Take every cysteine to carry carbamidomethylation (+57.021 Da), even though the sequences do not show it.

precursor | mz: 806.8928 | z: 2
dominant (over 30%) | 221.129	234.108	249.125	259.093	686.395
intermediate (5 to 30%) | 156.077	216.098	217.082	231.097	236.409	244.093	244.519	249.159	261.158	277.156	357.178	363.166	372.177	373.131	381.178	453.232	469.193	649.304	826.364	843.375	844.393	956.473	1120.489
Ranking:
  EEIVENEIYIFTN (prob. 99%)
PTMs: none; Intensity explained: 77%; Cleavages seen: 5 of 12; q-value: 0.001; Residues whose order the peaks leave open: V4-E7, I8-I10, T12-N13
Peaks accounted for: 234.108 y2, 381.178 y3, 259.093 b2, 372.177 b3, 843.375 b7, 216.098 y2-H2O, 217.082 y2-NH3, 363.166 y3-H2O, 453.232 b4-H2O, 231.097 a2, 221.129 int(FT-CO), 244.093 int(EN), 249.125 int(FT), 249.159 int(IY-CO), 261.158 int(IF), 277.156 int(IY), 357.178 int(NEI)

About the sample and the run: Recorded for this sample: organism: Plasmodium falciparum; strain: NF54; extract: streptavidin pull-down of biotinylated proteins; method: nanoLC-MS/MS Orbitrap Exploris 480 DDA positive mode. Protease for the digest: trypsin. Fragment ions were generated by HCD.